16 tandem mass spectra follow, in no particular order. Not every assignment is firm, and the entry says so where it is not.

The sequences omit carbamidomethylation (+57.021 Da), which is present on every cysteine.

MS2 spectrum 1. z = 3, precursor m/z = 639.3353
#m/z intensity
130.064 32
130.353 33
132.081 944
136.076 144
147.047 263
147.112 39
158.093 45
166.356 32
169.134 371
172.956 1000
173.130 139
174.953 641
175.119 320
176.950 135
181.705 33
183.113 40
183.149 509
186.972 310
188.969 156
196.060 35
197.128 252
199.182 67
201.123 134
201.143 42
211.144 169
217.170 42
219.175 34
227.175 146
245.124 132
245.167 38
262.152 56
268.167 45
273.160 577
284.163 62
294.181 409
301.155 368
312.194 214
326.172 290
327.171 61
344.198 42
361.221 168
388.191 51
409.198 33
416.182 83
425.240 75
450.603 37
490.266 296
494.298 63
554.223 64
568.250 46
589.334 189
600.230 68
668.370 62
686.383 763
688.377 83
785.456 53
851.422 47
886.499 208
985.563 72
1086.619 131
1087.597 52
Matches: {"[Acetyl]-LFDSDPITVTVPVEVSR": "90%"}
Elemental formula: C86H138N20O29; Calculated monoisotopic mass: 1914.9939 Da; Mass error: -5.1 ppm; Precursor neutral mass: 1914.984 Da
Peak identities: y1-NH3 at 158.093, y1 at 175.119, y2-NH3 at 245.124, y2 at 262.152, internal PIT-H2O at 294.181, internal PIT at 312.194, internal DPI at 326.172, y3-NH3 at 344.198, y3 at 361.221, internal VPVE at 425.240, y4 at 490.266, y5 at 589.334, y6-H2O at 668.370, y6 at 686.383, y7 at 785.456, y8 at 886.499, y9 at 985.563, y10 at 1086.619

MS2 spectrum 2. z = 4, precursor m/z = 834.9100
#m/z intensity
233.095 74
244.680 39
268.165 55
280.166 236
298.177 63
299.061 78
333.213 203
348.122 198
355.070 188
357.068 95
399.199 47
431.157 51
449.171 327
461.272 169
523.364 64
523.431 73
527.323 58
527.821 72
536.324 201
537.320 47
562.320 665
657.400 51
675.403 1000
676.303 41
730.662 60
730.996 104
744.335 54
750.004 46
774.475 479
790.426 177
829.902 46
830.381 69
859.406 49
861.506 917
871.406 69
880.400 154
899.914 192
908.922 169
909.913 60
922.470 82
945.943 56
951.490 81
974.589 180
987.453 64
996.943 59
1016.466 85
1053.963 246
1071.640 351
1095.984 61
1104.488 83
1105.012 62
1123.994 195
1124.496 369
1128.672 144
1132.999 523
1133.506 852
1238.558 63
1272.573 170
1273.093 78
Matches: {"SEMTPEELQKREEEEFNTGPLSVLTQSVK with an M+1 precursor": "70%", "SEMTPEELQKREEEEFN[Deamidated]TGPLSVLTQSVK": "20%"}
Precursor neutral mass: 3335.611 Da (M+1 peak)
Peak identities for the leading candidate: internal MT at 233.095, internal GPL at 268.165, internal PLS-H2O at 280.166, internal PLS at 298.177, y3 at 333.213, b3 at 348.122, b4-H2O at 431.157, b4 at 449.171, y4 at 461.272, y10-H2O^2+ at 527.323, y10-H2O^2+ M+1 at 527.821, y10^2+ at 536.324, y5 at 562.320, y6-H2O at 657.400, y6 at 675.403, y7 at 774.475, y8 at 861.506, y9 at 974.589, b16^2+ at 996.943, b17^2+ at 1053.963, y10 at 1071.640, b18-NH3^2+ at 1095.984, b18^2+ at 1104.488, b19-H2O^2+ at 1123.994, b19-NH3^2+ at 1124.496, y11 at 1128.672, b19^2+ at 1132.999, b19^2+ M+1 at 1133.506, b22-H2O^2+ at 1272.573

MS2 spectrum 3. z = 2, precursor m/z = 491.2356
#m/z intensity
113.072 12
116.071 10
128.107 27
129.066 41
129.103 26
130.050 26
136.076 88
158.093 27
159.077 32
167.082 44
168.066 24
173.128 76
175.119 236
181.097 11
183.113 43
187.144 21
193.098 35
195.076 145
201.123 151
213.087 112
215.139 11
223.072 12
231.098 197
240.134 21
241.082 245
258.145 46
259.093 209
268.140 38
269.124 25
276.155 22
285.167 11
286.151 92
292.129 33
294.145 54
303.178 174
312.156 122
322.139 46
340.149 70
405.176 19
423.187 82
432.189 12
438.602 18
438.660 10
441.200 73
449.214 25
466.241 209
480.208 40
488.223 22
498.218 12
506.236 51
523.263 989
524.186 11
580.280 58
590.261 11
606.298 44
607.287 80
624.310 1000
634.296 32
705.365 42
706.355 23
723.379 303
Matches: {"EEVTGYQR": "99%"}
Elemental formula: C41H64N12O16; Calculated monoisotopic mass: 980.4563 Da; Mass error: +0.3 ppm; Precursor neutral mass: 980.457 Da
Peak identities: imm. Y at 136.076, y1-NH3 at 158.093, internal TG at 159.077, internal VT-CO at 173.128, y1 at 175.119, internal VT-H2O at 183.113, internal VT at 201.123, a2 at 231.098, internal VTG-H2O at 240.134, b2-H2O at 241.082, internal VTG at 258.145, b2 at 259.093, y2-H2O at 285.167, y2-NH3 at 286.151, internal YQ at 292.129, y2 at 303.178, internal TGY at 322.139, b3-H2O at 340.149, b4-H2O at 441.200, y3-NH3 at 449.214, y3 at 466.241, b5-H2O at 498.218, y4-NH3 at 506.236, y4 at 523.263, y5-H2O at 606.298, y5-NH3 at 607.287, y5 at 624.310, y6-H2O at 705.365, y6-NH3 at 706.355, y6 at 723.379

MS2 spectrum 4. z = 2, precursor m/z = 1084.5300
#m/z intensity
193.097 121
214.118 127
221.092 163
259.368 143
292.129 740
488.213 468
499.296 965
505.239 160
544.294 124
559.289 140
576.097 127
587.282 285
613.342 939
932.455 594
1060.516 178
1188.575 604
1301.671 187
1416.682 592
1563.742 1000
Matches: {"GYAVNVFDIQQGFDNPQVR with an M+1 precursor": "90%"}
Elemental formula: C97H143N27O30; Calculated monoisotopic mass: 2166.0494 Da; Precursor neutral mass: 2167.045 Da (M+1 peak)
Peak identities: a2 at 193.097, internal VN at 214.118, b2 at 221.092, b3 at 292.129, b5-NH3 at 488.213, y4 at 499.296, b5 at 505.239, b6-NH3 at 587.282, y5 at 613.342, y8 at 932.455, y9 at 1060.516, y10 at 1188.575, y11 at 1301.671, y12 at 1416.682, y13 at 1563.742

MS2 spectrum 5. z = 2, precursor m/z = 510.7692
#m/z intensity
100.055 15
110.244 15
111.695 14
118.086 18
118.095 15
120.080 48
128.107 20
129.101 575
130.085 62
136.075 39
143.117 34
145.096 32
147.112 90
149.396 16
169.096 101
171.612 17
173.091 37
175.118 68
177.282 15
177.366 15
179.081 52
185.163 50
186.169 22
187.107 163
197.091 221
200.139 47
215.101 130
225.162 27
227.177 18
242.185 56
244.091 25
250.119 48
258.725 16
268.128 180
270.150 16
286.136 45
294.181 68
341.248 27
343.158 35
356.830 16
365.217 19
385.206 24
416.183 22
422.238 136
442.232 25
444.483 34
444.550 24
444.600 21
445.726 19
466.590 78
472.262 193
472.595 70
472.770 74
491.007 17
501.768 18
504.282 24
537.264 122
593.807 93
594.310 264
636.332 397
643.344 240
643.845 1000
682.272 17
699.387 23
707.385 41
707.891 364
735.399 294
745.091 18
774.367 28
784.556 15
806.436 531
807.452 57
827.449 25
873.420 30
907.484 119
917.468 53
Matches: {"[Acetyl]-ATAVVDGAFK": "99%"}
Elemental formula: C46H73N11O15; Calculated monoisotopic mass: 1019.5288 Da; Mass error: -4.8 ppm; Precursor neutral mass: 1019.524 Da
Peak identities: imm. F at 120.080, y1-H2O at 129.101, y1-NH3 at 130.085, y1 at 147.112, a2 at 187.107, b2-H2O at 197.091, b2 at 215.101, internal DGA at 244.091, b3-H2O at 268.128, b3 at 286.136, y2 at 294.181, internal VDGA at 343.158, y3 at 365.217, b4 at 385.206, y4 at 422.238, parent-H2O^2+ at 501.768, y5 at 537.264, y6 at 636.332, y7 at 735.399, y8 at 806.436, y9 at 907.484

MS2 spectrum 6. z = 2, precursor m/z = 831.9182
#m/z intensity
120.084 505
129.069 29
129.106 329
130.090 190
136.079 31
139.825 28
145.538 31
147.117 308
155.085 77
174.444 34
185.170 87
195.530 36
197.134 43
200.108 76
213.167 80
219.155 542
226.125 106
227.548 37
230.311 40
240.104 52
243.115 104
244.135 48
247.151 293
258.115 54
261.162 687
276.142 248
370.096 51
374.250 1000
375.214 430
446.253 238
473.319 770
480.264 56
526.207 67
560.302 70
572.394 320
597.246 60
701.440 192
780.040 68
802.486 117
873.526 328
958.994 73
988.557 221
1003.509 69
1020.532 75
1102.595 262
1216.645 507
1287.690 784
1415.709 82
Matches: {"VFQANNDATEVVLN[Deamidated]K": "20%", "VFQAN[Deamidated]NDATEVVLNK": "10%", "VFQANN[Deamidated]DATEVVLNK": "10%", "VFQANNDATEVVLNK with an M+1 precursor": "5%"}
Precursor neutral mass: 1661.822 Da
Peak identities for the leading candidate: none

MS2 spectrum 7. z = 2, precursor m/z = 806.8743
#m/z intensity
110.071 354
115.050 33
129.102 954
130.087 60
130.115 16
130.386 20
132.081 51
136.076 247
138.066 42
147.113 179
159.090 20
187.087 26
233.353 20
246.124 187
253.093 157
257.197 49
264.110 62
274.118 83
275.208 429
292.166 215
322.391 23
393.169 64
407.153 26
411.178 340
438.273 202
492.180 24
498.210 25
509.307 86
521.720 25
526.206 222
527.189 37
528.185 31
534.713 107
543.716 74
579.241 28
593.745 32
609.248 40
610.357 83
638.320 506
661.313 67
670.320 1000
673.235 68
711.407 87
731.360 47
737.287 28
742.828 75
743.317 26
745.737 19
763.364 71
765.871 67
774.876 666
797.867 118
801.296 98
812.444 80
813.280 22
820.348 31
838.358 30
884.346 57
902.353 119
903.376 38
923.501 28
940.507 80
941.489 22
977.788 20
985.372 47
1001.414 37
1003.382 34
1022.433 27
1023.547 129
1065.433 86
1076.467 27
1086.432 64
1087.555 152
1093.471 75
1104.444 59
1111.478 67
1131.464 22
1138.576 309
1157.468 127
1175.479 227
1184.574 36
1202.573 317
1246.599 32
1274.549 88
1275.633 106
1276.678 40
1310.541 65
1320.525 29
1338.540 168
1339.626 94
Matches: {"SWHDM[Oxidation]QTTTAYKK": "99%"}
Elemental formula: C70H105N19O23S; Calculated monoisotopic mass: 1611.7351 Da; Mass error: -0.7 ppm; Precursor neutral mass: 1611.734 Da
Peak identities: imm. H at 110.071, y1-H2O at 129.102, y1-NH3 at 130.087, imm. Y at 136.076, y1 at 147.113, imm. W at 159.090, a2 at 246.124, internal HD at 253.093, y2-H2O at 257.197, b2 at 274.118, y2 at 275.208, internal YK at 292.166, b3-H2O at 393.169, b3 at 411.178, y3 at 438.273, internal DM[Oxidation]QT at 492.180, a4 at 498.210, y4 at 509.307, b4 at 526.206, internal HDM[Oxidation]Q at 528.185, b9-H2O^2+ at 543.716, b10-H2O^2+ at 579.241, y5 at 610.357, y11-CH4SO^2+ at 638.320, y11-H2O^2+ at 661.313, y11^2+ at 670.320, b5 at 673.235, y6 at 711.407, y12-CH4SO^2+ at 731.360, y12^2+ at 763.364, parent-CH4SO^2+ at 774.876, parent-H2O^2+ at 797.867, b6 at 801.296, y7 at 812.444, b7-H2O at 884.346, b7 at 902.353, y8-NH3 at 923.501, y8 at 940.507, b8-H2O at 985.372, b8 at 1003.382, y9-CH4SO at 1023.547, b9-H2O at 1086.432, y9 at 1087.555, b9 at 1104.444, b10-CH4SO at 1111.478, y10-CH4SO at 1138.576, b10-H2O at 1157.468, b10 at 1175.479, y10-H2O at 1184.574, y10 at 1202.573, b11-CH4SO at 1274.549, y11-CH4SO at 1275.633, a11 at 1310.541, b11-H2O at 1320.525, b11 at 1338.540, y11 at 1339.626

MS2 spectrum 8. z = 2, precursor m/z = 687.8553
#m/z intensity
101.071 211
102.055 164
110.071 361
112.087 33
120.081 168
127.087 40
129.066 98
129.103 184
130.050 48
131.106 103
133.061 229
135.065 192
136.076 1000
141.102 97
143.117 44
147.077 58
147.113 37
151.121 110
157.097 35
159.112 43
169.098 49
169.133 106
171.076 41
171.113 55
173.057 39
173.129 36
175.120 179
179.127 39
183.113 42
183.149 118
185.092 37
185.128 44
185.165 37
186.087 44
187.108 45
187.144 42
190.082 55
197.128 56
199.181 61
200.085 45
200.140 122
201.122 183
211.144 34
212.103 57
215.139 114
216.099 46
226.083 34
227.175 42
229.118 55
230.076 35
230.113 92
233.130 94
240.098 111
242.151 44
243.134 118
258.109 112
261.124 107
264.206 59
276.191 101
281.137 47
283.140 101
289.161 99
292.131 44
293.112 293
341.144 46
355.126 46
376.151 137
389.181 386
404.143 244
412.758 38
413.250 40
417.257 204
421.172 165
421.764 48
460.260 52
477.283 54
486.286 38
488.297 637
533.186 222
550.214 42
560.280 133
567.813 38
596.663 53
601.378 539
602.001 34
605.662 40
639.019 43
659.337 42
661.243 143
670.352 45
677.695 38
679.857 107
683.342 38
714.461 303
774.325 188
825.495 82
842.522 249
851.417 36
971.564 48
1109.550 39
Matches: {"[Gln->pyro-Glu]-QEYEQLIAKNR": "99%"}
Elemental formula: C60H95N17O20; Calculated monoisotopic mass: 1373.6939 Da; Mass error: +1.5 ppm; Precursor neutral mass: 1373.696 Da
Peak identities: imm. Q at 101.071, imm. E at 102.055, imm. R-NH3 at 112.087, imm. Y at 136.076, y1 at 175.120, internal IA at 185.128, internal LI-CO at 199.181, internal AK at 200.140, internal LI at 227.175, internal EQ-CO at 230.113, internal EQ-H2O at 240.098, internal QL at 242.151, internal EQ at 258.109, y2 at 289.161, internal EY at 293.112, a3 at 376.151, b3 at 404.143, y7-NH3^2+ at 413.250, y3 at 417.257, internal YEQ at 421.172, y7^2+ at 421.764, y8-H2O^2+ at 477.283, y8^2+ at 486.286, y4 at 488.297, b4 at 533.186, internal EYEQ at 550.214, y9^2+ at 567.813, y5 at 601.378, b5 at 661.243, y6 at 714.461, b6 at 774.325, y7-NH3 at 825.495, y7 at 842.522, y8 at 971.564

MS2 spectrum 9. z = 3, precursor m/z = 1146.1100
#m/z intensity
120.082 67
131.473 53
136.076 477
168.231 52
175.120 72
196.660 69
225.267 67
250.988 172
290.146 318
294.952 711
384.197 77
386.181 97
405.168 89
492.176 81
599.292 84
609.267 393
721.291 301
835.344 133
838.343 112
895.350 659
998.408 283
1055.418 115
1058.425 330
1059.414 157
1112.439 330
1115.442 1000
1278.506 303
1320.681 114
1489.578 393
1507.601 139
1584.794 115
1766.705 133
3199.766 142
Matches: {"RGGDGYDGGYGGFDDYGGYNNYGYGNDGFDDR with an M+1 precursor": "35%", "RGGDGYDGGYGGFDDYGGYNN[Deamidated]YGYGNDGFDDR": "30%", "RGGDGYDGGYGGFDDYGGYN[Deamidated]NYGYGNDGFDDR": "25%"}
Precursor neutral mass: 3435.308 Da (M+1 peak)
Peak identities for the leading candidate: imm. F at 120.082, imm. Y at 136.076, y1 at 175.120, y2 at 290.146, b4 at 386.181, y3 at 405.168, y5 at 609.267, b7 at 721.291, b9 at 835.344, y7 at 838.343, y8 at 895.350, b10 at 998.408, b11 at 1055.418, y9 at 1058.425, b12 at 1112.439, y10 at 1115.442, y11 at 1278.506, b15 at 1489.578

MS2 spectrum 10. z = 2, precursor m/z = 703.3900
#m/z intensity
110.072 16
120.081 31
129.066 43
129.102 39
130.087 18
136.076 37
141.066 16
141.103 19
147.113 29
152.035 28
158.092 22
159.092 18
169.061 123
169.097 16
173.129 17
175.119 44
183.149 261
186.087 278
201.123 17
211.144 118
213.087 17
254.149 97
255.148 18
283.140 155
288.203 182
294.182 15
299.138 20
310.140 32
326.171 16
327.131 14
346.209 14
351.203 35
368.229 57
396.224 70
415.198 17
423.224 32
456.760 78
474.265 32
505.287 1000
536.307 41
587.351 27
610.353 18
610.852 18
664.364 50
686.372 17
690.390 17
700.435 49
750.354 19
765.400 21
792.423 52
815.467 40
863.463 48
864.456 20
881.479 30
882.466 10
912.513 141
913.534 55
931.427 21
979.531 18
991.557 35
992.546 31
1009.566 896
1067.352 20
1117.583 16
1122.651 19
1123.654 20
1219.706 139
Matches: {"GQPLPPDLLQQAK with an M+1 precursor": "90%"}
Elemental formula: C63H105N17O19; Calculated monoisotopic mass: 1403.7773 Da; Precursor neutral mass: 1404.765 Da (M+1 peak)
Peak identities: y1-H2O at 129.102, y1-NH3 at 130.087, y1 at 147.113, a2 at 158.092, b2-NH3 at 169.061, internal PL-CO at 183.149, b2 at 186.087, y2-NH3 at 201.123, internal PL at 211.144, internal PD at 213.087, a3 at 255.148, b3 at 283.140, internal PPD at 310.140, internal PDL at 326.171, y3 at 346.209, a4 at 368.229, b4 at 396.224, internal LPPD at 423.224, y8^2+ at 456.760, y4 at 474.265, y9^2+ at 505.287, internal PPDLL at 536.307, y5 at 587.351, y11^2+ at 610.353, y11^2+ M+1 at 610.852, internal PPDLLQ at 664.364, y6 at 700.435, y7 at 815.467, y8 at 912.513, y9-H2O at 991.557, y9-NH3 at 992.546, y9 at 1009.566, y10 at 1122.651, y10 M+1 at 1123.654, y11 at 1219.706

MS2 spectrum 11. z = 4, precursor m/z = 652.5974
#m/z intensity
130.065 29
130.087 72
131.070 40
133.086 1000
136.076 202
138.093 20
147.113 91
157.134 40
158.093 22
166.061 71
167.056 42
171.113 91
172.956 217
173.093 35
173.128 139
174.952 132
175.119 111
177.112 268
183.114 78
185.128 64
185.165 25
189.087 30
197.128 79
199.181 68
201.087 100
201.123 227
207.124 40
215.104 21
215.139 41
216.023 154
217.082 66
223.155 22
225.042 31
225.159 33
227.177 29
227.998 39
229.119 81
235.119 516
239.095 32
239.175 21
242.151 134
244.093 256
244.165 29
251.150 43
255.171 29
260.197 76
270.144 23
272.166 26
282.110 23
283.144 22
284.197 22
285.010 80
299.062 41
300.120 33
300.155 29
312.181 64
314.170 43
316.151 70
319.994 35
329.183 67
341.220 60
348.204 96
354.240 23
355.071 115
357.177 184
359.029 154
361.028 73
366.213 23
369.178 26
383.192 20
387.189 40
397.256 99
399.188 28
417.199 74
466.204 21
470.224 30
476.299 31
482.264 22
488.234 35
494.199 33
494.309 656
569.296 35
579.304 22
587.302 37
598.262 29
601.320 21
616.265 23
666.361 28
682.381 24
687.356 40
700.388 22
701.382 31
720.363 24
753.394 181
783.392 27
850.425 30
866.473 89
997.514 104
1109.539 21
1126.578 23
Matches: {"VTSEVALAEILGADLQMLSGDPHLK": "98%"}
Elemental formula: C114H191N29O38S; Calculated monoisotopic mass: 2606.3626 Da; Mass error: -0.8 ppm; Precursor neutral mass: 2606.360 Da
Peak identities: y1-NH3 at 130.087, y1 at 147.113, a2 at 173.128, b2-H2O at 183.114, b2 at 201.123, internal LGA at 242.151, internal GAD at 244.093, y2 at 260.197, b3-H2O at 270.144, internal VAL at 284.197, internal EVA at 300.155, internal LAE at 314.170, internal SEV at 316.151, internal PHL at 348.204, internal DLQ at 357.177, internal SEVA at 387.189, y3 at 397.256, b4-H2O at 399.188, b4 at 417.199, y4-H2O at 476.299, y4 at 494.309, b6-H2O at 569.296, b6 at 587.302, y6 at 666.361, b7-H2O at 682.381, b7 at 700.388, y7 at 753.394, y8 at 866.473, y9 at 997.514

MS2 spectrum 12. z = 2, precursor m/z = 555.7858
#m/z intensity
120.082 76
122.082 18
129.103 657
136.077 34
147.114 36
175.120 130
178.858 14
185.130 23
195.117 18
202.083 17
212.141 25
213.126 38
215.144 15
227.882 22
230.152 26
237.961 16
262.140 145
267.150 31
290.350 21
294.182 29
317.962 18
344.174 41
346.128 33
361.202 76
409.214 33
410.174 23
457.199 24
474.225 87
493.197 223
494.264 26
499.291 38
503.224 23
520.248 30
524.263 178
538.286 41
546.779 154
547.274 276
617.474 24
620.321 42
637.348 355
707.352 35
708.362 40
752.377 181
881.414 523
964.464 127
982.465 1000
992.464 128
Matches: {"KTEDLYWR": "99%"}
Elemental formula: C51H75N13O15; Calculated monoisotopic mass: 1109.5506 Da; Mass error: +5.8 ppm; Precursor neutral mass: 1109.557 Da
Peak identities: imm. Y at 136.077, y1 at 175.120, b2-H2O at 212.141, b2-NH3 at 213.126, b2 at 230.152, y2-NH3 at 344.174, internal TED at 346.128, y2 at 361.202, b4-NH3 at 457.199, b4 at 474.225, y3 at 524.263, parent-H2O^2+ at 546.779, parent-NH3^2+ at 547.274, y4-NH3 at 620.321, y4 at 637.348, y5 at 752.377, y6 at 881.414, y7-H2O at 964.464, y7 at 982.465

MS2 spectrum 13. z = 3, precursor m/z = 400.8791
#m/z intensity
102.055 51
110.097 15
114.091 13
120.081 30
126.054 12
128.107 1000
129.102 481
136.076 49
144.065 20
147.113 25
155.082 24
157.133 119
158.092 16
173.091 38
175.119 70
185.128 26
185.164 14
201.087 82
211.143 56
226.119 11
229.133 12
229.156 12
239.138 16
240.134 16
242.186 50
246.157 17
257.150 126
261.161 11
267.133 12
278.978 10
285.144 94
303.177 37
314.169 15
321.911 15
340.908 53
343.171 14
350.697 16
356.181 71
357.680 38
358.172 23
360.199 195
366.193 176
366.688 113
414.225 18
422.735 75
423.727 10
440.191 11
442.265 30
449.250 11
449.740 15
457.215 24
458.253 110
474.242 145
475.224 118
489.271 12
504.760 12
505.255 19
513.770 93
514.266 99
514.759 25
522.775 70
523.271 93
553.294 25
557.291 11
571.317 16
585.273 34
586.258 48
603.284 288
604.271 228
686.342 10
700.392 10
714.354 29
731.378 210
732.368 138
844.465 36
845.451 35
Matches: {"[Carbamyl]-LEALKENGGAR": "90%"}
Elemental formula: C49H85N17O18; Calculated monoisotopic mass: 1199.6258 Da; Mass error: -8.6 ppm; Precursor neutral mass: 1199.615 Da
Peak identities: imm. E at 102.055, a1 at 129.102, internal AL-CO at 157.133, y1-NH3 at 158.092, internal EA-CO at 173.091, y1 at 175.119, internal AL at 185.128, internal EA at 201.087, y2-NH3 at 229.133, internal LK at 242.186, y2 at 246.157, y3 at 303.177, internal EAL at 314.169, y4-NH3 at 343.171, y7-NH3^2+ at 357.680, y4 at 360.199, y7^2+ at 366.193, y8-NH3^2+ at 414.225, y8^2+ at 422.735, internal EALK at 442.265, y9-H2O^2+ at 449.250, b8^2+ at 449.740, y5-NH3 at 457.215, y9^2+ at 458.253, y5 at 474.242, b10-H2O^2+ at 504.760, b10-NH3^2+ at 505.255, y10-NH3^2+ at 514.266, y10^2+ at 522.775, y6-H2O at 585.273, y6-NH3 at 586.258, y6 at 603.284, y7-NH3 at 714.354, y7 at 731.378, y8 at 844.465

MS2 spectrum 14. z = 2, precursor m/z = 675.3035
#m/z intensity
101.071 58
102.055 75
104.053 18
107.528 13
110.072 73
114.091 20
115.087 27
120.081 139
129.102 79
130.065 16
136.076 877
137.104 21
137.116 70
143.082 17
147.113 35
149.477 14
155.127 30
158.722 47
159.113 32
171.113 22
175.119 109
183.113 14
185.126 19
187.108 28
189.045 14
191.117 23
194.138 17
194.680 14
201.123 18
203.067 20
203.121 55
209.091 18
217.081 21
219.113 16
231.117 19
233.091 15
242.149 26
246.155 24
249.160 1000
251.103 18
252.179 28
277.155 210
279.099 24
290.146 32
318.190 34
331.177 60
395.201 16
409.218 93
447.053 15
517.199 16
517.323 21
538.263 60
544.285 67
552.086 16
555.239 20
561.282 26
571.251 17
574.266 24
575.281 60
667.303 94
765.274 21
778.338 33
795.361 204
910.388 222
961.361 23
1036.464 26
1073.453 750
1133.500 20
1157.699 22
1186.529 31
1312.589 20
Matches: {"YIYN[Deamidated]QEEYAR": "99%"}
Elemental formula: C61H84N14O21; Calculated monoisotopic mass: 1348.5935 Da; Mass error: -0.8 ppm; Precursor neutral mass: 1348.592 Da
Peak identities: imm. Q at 101.071, imm. E at 102.055, imm. Y at 136.076, y1 at 175.119, y2 at 246.155, a2 at 249.160, internal YN[Deamidated]-CO at 251.103, b2 at 277.155, internal YN[Deamidated] at 279.099, y3 at 409.218, y4 at 538.263, b4 at 555.239, y5 at 667.303, y6-NH3 at 778.338, y6 at 795.361, y7 at 910.388, y8 at 1073.453, y9 at 1186.529

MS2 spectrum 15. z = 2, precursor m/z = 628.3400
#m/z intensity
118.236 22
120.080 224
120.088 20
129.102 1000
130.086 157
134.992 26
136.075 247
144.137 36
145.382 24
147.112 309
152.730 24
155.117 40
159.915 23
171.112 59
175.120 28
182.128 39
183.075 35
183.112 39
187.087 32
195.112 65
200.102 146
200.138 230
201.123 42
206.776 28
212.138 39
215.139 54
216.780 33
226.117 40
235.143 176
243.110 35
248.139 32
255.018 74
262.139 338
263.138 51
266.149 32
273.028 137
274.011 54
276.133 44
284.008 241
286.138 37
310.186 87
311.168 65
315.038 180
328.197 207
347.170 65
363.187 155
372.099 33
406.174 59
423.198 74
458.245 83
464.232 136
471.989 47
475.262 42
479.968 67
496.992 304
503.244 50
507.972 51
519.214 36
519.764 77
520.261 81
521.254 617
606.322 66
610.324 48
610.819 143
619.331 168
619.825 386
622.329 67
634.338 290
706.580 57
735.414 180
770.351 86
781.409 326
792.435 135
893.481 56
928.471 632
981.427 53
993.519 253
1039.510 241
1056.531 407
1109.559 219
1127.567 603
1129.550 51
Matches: {"KAQFFLGTTN[Deamidated]K": "90%"}
Elemental formula: C58H90N14O17; Calculated monoisotopic mass: 1254.6608 Da; Mass error: +3.7 ppm; Precursor neutral mass: 1254.665 Da
Peak identities: imm. F at 120.080, y1-H2O at 129.102, y1-NH3 at 130.086, y1 at 147.112, internal LG at 171.112, b2-H2O at 182.128, b2-NH3 at 183.112, internal AQ at 200.102, b2 at 200.138, internal QF-CO at 248.139, y2 at 262.139, internal QF at 276.133, b3-H2O at 310.186, b3-NH3 at 311.168, b3 at 328.197, internal AQF at 347.170, y3 at 363.187, internal QFF at 423.198, y4 at 464.232, b4 at 475.262, y5-H2O at 503.244, y9-H2O^2+ at 519.764, y9-NH3^2+ at 520.261, y5 at 521.254, parent-H2O^2+ at 619.331, parent-NH3^2+ at 619.825, b5 at 622.329, y6 at 634.338, b6 at 735.414, y7 at 781.409, b7 at 792.435, b8 at 893.481, y8 at 928.471, y9-NH3 at 1039.510, y9 at 1056.531, b10 at 1109.559, y10 at 1127.567

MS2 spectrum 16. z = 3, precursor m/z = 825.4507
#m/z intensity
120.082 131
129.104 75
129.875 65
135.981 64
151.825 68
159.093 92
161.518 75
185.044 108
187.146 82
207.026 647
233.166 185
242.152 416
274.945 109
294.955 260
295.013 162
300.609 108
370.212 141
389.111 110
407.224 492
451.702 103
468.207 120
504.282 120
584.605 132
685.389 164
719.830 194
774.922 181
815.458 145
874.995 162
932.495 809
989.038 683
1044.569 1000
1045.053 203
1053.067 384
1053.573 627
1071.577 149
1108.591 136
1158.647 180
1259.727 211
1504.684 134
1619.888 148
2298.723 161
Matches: {"AGLQQLDTVLQLNERPVEHWK": "90%"}
Elemental formula: C110H176N32O33; Calculated monoisotopic mass: 2473.3078 Da; Mass error: +9.1 ppm; Precursor neutral mass: 2473.330 Da
Peak identities: y1-H2O at 129.104, imm. W at 159.093, b3 at 242.152, b4 at 370.212, y12^2+ at 774.922, y13-H2O^2+ at 815.458, y15^2+ at 932.495, y16^2+ at 989.038, y17^2+ at 1053.067, y17^2+ M+1 at 1053.573, b19^2+ at 1071.577, y18-NH3^2+ at 1108.591

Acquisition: The sample originates from Homo sapiens. The proteins were cleaved with trypsin. Peptide fragmentation: HCD.